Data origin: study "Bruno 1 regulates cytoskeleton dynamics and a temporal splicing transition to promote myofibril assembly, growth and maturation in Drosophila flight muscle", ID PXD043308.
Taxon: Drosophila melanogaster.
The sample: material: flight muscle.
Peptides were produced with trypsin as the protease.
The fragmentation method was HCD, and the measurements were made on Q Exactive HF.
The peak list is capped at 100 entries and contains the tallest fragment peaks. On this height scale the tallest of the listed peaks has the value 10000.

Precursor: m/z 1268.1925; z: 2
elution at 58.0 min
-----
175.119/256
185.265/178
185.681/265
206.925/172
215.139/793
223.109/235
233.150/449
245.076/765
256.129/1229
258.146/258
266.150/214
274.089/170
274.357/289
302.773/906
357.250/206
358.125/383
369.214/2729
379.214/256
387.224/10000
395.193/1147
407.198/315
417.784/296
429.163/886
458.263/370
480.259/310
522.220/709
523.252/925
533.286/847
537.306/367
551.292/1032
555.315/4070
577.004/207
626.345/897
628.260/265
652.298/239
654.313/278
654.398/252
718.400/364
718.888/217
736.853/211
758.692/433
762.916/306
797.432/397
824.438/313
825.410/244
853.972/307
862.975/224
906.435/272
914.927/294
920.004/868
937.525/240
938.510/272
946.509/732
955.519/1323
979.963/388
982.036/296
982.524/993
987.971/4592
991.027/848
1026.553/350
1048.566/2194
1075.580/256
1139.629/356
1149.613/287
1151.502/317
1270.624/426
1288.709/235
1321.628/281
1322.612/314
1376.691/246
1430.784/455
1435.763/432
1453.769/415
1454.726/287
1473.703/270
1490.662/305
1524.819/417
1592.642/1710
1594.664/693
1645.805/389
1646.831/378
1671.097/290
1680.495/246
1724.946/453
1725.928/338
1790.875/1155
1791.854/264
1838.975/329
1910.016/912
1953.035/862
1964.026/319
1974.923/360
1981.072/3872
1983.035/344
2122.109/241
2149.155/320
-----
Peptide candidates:
#1 GAIHTAPLAGHIQSVASINAAPAPGTL [0.99]
Calculated monoisotopic mass: 2534.3605 Da | Error: +3.9 ppm | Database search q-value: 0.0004 | Protein match: Adult cuticle protein 1 (Acp1, Q26416) | Observed mass: 2534.370 Da
Identified fragments: y4+ at 387.224, y6+ at 555.315, b21+ at 1981.072, y4-H2O+ at 369.214, b20++ at 955.519, internal PGT at 256.129, b6+ at 551.292, b21-NH3++ at 982.524, b20+ at 1910.016, y7+ at 626.345, b19++ at 920.004, b21++ at 991.027, b6-H2O+ at 533.286, y2-H2O+ at 215.139, b20-H2O++ at 946.509, b18+ at 1724.946, y2+ at 233.150, b15-H2O+ at 1435.763, b16+ at 1524.819, b15+ at 1453.769, b17-H2O++ at 797.432, y5+ at 458.263, y6-H2O+ at 537.306, b15-H2O++ at 718.400, b12+ at 1139.629, b11+ at 1026.553, b19+ at 1838.975, b23+ at 2149.155, b21-NH3+ at 1964.026, b5+ at 480.259, b18-H2O++ at 853.972, b16++ at 762.916, b21-H2O++ at 982.036, internal SVA at 258.146, b4+ at 379.214, b18++ at 862.975, b15-NH3++ at 718.888, internal PAP at 266.150